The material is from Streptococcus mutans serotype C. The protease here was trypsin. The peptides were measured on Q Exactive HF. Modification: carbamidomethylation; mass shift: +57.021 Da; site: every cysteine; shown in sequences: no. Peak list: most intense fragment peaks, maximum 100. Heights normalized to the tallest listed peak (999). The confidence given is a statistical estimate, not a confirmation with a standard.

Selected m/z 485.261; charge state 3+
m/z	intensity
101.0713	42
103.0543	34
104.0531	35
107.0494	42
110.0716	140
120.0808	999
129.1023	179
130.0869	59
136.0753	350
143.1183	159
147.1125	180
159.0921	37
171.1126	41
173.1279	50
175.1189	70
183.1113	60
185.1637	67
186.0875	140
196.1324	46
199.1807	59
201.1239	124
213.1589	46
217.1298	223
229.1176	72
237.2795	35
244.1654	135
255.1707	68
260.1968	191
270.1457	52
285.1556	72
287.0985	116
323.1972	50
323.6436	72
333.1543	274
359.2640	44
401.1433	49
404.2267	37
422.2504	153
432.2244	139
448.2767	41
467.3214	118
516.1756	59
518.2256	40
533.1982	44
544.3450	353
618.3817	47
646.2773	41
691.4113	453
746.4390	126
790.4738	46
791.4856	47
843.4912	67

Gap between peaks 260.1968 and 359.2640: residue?
A residue mass of 99.0684, that of valine (V), matches the observed gap of 99.0672.

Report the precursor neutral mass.
From (m/z − 1.00728) × 3 we get 1452.761 Da.

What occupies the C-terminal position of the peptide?
Lysine, symbol K.

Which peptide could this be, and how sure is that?
LDGNYTVFGQVIK
ID confidence: 99%

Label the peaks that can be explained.
120.0808 = imm. F, 691.4113 = y6, 544.3450 = y5, 136.0753 = imm. Y, 333.1543 = int FGQ, 260.1968 = y2, 147.1125 = y1, 129.1023 = y1-18, 186.0875 = int GQ, 432.2244 = int VFGQ, 244.1654 = y4(2+), 201.1239 = a2, 287.0985 = int DGN, 285.1556 = int GQV, 229.1176 = b2, 185.1637 = int VI-28, 130.0869 = y1-17, 790.4738 = y7, 213.1589 = int VI, 359.2640 = y3, 101.0713 = imm. Q, 646.2773 = b6-18

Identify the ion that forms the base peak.
It is imm. F at m/z 120.0808: the immonium ion of phenylalanine.

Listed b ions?
b2.

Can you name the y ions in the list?
y1, y2, y3, y4, y5, y6 and y7.

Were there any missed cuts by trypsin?
None were missed.